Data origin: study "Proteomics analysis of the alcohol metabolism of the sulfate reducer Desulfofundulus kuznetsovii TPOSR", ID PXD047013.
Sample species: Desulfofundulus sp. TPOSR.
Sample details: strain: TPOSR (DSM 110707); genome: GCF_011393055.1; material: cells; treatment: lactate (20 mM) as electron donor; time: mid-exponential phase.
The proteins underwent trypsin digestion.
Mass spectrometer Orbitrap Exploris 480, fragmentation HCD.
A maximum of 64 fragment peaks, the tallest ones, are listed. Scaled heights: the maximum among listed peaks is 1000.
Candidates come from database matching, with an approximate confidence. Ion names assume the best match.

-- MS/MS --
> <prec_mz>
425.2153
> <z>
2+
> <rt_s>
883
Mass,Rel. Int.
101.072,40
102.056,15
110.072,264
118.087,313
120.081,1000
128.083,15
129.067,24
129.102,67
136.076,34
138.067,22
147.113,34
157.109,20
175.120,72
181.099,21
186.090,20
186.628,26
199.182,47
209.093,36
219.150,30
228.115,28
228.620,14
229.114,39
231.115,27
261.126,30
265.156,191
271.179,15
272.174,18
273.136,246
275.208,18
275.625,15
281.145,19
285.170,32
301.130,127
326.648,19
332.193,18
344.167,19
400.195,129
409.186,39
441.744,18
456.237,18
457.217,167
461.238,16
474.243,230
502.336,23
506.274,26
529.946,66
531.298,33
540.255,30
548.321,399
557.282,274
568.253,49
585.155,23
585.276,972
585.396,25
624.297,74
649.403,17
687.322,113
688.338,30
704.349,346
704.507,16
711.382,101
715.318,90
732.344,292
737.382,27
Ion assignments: 118.087 -> y1 +V, 265.156 -> y2 +F, 285.170 -> b2 +RQ, 400.195 -> b3 +D, 457.217 -> b4 +G, 229.114 -> b4++, 585.276 -> b5 +Q, 732.344 -> b6 +F, 568.253 -> b5-NH3, 715.318 -> b6-NH3, 557.282 -> a5, 704.349 -> a6, 186.090 -> int(GQ), 101.072 -> immonium Q, 120.081 -> immonium F
Sequence: RQDGQFV (confidence 0.95)
Mods: none
Molecular formula: C36H56N12O12
Calculated monoisotopic mass: 848.4141 Da
Precursor error: +2.3 ppm
Intensity explained: 60%
Backbone bonds with an ion: 5 of 6
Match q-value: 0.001
Measured neutral mass: 848.416 Da
Peptide ends: one end was not made by the enzyme